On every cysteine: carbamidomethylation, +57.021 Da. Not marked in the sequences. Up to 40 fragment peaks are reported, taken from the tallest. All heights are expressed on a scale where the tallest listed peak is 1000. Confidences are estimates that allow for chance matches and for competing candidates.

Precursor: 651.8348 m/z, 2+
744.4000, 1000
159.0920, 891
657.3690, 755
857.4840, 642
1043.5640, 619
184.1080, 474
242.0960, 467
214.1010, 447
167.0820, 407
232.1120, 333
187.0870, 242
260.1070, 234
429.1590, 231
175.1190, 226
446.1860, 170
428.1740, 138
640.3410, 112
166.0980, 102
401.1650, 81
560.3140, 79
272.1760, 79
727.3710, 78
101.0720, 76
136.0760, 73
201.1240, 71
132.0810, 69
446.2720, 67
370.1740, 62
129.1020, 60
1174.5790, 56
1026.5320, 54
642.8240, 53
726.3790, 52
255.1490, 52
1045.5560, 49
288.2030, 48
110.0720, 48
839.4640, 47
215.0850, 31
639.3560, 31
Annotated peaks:
175.12  y1
288.20  y2
446.27  y4
560.31  y5
657.37  y6
744.40  y7
857.48  y8
1043.56  y9
260.11  b2
446.19  b3
639.36  y6-H2O
640.34  y6-NH3
727.37  y7-NH3
1026.53  y9-NH3
242.10  b2-H2O
428.17  b3-H2O
429.16  b3-NH3
101.07  a1
232.11  a2
642.82  parent-H2O++
201.12  LS internal
370.17  PNGT internal
159.09  W immonium
Candidate peptides:
* QMWLSPNGTIR | near certain
Modifications: none | Elemental formula: C57H91N17O16S | Precursor mass error: +0.0 ppm | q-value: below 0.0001 | Protein match: Isocitrate dehydrogenase [NADP] (tca-5, V5ILI1) | Position in protein: 142-152 | Protein's organism: Neurospora crassa | Order taken from the database: Q1-M2, G8-T9

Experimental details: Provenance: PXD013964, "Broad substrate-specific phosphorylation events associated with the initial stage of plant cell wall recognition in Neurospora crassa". The sample comes from Neurospora crassa. Sample conditions: strain: FGSC 2489; genotype: wild type; medium: Vogel's salts, pre-grown on 2% sucrose; treatment: D-galacturonic acid + L-rhamnose; dose: 1 mM each; time: 2 minute. The digestion used trypsin. Instrument used: Q Exactive.